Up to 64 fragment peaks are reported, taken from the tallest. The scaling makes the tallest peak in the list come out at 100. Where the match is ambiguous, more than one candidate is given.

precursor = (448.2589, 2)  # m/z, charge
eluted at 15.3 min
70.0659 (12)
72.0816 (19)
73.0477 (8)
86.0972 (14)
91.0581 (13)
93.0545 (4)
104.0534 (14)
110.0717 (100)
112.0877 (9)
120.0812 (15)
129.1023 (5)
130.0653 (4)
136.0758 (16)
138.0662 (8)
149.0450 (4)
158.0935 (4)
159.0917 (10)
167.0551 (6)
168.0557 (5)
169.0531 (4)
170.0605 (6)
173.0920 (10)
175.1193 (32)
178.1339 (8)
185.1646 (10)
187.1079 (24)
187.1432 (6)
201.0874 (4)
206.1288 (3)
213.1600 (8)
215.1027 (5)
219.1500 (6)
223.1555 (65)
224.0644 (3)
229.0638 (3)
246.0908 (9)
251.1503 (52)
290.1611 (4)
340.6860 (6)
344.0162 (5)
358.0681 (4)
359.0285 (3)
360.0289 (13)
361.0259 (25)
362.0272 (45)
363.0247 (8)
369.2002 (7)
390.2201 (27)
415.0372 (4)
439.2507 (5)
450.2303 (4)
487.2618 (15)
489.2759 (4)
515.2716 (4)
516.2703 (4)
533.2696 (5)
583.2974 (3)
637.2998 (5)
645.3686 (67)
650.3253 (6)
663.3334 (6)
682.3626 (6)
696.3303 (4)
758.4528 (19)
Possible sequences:
1) HLGVTNVR - 99%
PTMs: none
Elemental formula: C38H66N14O11
Theoretical neutral mass: 894.5035 Da
Matched intensity: 47%
Bonds covered: 4 of 7
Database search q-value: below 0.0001
From protein: Lipid/polyisoprenoid-binding YceI-like domain-containing protein (FRAAL3574, Q0RJU3)
Taxon: Frankia alni
Stretches of unproven order: G3-V4, T5-V7
Annotated peaks:
72.0816	imm. V
86.0972	imm. L/I
110.0717	imm. H
112.0877	imm. R-NH3
158.0935	y1-NH3
175.1193	y1
223.1555	a2
251.1503	b2
290.1611	b3-H2O
439.2507	precursor-H2O^2
489.2759	y4
645.3686	y6
758.4528	y7

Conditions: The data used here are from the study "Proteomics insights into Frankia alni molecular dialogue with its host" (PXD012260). Derived from Frankia alni ACN14a. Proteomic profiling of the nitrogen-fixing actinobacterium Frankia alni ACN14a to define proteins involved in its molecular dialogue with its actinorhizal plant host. The sample was digested using trypsin. These spectra were measured on Q Exactive.